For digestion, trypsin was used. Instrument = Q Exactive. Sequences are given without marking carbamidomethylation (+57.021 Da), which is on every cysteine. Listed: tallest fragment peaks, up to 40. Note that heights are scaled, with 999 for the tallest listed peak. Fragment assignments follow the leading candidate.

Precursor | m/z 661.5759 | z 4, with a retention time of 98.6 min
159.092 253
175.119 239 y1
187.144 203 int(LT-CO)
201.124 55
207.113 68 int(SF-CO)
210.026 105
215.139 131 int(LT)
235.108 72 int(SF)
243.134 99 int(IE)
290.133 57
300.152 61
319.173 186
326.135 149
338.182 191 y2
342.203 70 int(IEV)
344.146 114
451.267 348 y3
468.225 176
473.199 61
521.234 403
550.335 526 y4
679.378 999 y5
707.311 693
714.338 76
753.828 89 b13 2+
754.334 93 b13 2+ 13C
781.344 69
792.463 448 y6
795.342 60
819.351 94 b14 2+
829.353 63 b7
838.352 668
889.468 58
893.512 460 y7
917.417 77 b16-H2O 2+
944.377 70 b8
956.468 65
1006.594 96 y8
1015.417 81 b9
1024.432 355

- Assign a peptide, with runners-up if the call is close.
  1. MDKTSHEDAKESFMLTIEVLYR [99%]

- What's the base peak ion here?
  m/z 679.378 = y5; the last 5 residues (EVLYR), charge 1+.

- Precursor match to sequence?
  The computed m/z is 661.5753; the error is therefore +0.9 ppm.

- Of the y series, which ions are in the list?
  y1, y2, y3, y4, y5, y6, y7 and y8.

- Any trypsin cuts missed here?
  Missed cleavage count: 2; located after K3 and K10.